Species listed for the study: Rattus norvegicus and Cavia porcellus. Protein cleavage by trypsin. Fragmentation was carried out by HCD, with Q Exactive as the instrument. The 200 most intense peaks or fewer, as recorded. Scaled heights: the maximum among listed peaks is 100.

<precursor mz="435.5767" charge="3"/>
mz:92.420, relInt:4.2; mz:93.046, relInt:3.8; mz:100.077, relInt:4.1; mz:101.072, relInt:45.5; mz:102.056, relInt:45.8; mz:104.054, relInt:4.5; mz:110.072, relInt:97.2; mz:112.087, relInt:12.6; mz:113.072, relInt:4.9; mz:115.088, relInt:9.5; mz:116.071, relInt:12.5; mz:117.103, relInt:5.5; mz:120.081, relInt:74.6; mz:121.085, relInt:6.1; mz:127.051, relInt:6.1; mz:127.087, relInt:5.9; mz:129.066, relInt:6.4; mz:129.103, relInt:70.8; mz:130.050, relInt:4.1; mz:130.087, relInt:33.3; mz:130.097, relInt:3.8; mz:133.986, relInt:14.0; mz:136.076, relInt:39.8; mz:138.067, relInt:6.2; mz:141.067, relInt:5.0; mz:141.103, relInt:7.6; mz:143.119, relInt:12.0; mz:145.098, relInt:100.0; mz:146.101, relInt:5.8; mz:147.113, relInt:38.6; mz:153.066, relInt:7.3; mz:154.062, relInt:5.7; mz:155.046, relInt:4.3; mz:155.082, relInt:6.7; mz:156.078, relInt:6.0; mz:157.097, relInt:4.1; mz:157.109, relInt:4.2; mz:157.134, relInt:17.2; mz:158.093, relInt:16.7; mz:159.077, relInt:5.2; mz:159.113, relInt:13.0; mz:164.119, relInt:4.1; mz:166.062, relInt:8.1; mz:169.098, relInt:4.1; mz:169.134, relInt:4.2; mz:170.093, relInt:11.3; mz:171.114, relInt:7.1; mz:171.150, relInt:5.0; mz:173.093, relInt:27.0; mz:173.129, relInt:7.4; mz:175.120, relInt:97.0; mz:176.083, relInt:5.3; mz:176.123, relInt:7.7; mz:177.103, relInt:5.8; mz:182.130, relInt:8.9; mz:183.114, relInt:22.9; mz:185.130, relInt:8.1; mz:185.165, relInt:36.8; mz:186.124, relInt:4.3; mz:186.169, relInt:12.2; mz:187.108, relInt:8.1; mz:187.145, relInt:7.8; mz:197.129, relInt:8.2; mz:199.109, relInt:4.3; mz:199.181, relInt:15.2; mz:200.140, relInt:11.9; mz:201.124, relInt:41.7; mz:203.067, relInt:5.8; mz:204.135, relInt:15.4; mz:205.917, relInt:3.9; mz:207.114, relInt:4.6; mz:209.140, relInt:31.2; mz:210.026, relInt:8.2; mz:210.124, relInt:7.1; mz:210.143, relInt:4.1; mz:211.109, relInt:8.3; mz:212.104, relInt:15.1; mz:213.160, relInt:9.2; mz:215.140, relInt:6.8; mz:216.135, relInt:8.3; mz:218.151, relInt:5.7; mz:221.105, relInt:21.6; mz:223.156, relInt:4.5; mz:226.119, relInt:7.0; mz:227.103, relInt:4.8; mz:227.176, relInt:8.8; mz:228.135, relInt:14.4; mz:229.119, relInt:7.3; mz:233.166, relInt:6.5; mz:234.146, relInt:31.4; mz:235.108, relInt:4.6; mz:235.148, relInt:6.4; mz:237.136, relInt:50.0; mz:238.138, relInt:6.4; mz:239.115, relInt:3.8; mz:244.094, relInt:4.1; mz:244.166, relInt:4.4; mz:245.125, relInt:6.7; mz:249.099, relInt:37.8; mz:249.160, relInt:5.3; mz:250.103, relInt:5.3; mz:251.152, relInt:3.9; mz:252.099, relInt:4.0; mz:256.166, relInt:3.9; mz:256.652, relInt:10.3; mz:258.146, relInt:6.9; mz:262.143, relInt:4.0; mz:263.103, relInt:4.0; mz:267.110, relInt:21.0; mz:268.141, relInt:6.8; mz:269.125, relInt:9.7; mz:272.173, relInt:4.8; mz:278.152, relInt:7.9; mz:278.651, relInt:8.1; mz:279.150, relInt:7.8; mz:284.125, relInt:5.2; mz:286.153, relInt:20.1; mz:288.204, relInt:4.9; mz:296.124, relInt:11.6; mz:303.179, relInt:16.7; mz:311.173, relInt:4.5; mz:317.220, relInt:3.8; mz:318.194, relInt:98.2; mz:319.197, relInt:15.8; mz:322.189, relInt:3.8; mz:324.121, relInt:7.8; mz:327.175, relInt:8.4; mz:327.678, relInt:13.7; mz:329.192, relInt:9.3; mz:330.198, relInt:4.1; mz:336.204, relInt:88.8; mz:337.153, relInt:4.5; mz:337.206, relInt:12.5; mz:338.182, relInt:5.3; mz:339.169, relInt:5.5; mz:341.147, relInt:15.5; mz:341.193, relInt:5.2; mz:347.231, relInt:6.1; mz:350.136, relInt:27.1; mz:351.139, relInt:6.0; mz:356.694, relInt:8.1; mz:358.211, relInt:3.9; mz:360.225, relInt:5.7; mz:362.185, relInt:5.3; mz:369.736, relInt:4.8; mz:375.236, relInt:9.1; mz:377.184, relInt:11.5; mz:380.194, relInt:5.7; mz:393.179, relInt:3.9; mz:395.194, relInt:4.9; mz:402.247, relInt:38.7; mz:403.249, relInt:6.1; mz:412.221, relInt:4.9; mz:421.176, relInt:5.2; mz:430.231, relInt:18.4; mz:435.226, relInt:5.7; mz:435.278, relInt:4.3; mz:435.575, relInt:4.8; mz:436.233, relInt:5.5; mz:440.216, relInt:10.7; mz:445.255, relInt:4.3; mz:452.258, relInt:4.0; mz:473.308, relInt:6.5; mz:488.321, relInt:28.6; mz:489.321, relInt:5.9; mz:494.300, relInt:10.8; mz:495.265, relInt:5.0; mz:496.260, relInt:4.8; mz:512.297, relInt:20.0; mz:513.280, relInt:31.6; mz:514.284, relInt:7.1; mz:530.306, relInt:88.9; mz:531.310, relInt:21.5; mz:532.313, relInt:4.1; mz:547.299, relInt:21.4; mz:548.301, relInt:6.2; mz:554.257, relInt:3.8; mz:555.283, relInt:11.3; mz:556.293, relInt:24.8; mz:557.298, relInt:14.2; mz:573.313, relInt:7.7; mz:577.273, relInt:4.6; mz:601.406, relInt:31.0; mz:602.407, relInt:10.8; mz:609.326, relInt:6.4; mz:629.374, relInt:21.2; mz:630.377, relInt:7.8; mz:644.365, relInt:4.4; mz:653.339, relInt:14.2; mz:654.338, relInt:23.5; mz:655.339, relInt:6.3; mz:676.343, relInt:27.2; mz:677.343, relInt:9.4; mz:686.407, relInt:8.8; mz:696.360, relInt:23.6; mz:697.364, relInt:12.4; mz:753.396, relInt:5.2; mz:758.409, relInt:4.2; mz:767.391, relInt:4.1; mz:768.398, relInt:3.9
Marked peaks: 175.120 is y1; 303.179 is y2; 402.247 is y3; 530.306 is y4; 629.374 is y5; 237.136 is b2; 336.204 is b3; 547.299 is b5; 676.343 is b6; 157.109 is y1-H2O; 158.093 is y1-NH3; 286.153 is y2-NH3; 512.297 is y4-H2O; 513.280 is y4-NH3; 318.194 is b3-H2O; 209.140 is a2; 435.575 is p+++; 311.173 is internal VPN; 341.147 is internal PNE; 440.216 is internal VPNE; 101.072 is Q immonium; 102.056 is E immonium; 110.072 is H immonium; 112.087 is R-NH3 immonium; 176.123 is y1 isotope; 210.143 is a2 isotope; 238.138 is b2 isotope; 319.197 is b3-H2O isotope; 337.206 is b3 isotope; 403.249 is y3 isotope; 514.284 is y4-NH3 isotope; 531.310 is y4 isotope; 532.313 is y4 2nd isotope; 548.301 is b5 isotope; 630.377 is y5 isotope; 677.343 is b6 isotope
First choice: HVVPNEVQVQR (0.99)
Formula: C56H93N19O17
Calculated mass: 1303.6997 Da
Mass error: +6.6 ppm
Explained intensity: 37%
Bond coverage: 8 of 10
From protein: Gelsolin (GSN, H0VC89)
Residues: 171-181
Organism: Cavia porcellus
Neutral mass: 1303.708 Da
Residues the ladder does not order: H1-V2, P4-N5